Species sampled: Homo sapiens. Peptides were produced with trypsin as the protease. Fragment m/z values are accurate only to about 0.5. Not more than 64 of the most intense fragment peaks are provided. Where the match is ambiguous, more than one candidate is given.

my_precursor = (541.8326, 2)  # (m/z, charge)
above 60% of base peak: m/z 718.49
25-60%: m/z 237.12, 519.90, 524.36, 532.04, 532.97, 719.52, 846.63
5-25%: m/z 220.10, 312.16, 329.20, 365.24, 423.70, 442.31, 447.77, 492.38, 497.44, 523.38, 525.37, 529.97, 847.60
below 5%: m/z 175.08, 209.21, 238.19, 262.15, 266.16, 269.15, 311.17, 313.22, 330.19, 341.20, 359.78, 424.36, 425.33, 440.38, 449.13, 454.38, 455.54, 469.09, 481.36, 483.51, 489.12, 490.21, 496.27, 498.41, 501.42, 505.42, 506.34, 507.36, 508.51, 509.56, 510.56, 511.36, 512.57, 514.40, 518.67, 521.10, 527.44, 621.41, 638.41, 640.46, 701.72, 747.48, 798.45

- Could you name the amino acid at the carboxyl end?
  Arginine (R).

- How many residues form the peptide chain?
  9 amino acid residues.

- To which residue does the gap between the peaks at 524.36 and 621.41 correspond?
  Measured gap 97.05 versus residue mass 97.05: a match to proline (P).

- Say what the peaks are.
  175.08 [y1], 425.33 [y3], 524.36 [y4], 621.41 [y5], 718.49 [y6], 846.63 [y7], 423.70 [y7++], 492.38 [y8++], 237.12 [b2], 365.24 [b3], 506.34 [y4-H2O], 507.36 [y4-NH3], 220.10 [b2-NH3], 640.46 [b6-H2O], 209.21 [a2], 532.97 [parent-H2O++], 719.52 [y6 isotope], 847.60 [y7 isotope]

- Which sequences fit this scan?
  1. VHKPPVHIR	0.99

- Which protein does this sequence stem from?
  FACT complex subunit SSRP1 (SSRP1, Q08945), residues 362 to 370.

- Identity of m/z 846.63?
  The peak at m/z 846.63 is the ion y7, which here means the last 7 residues (KPPVHIR), charge 1+.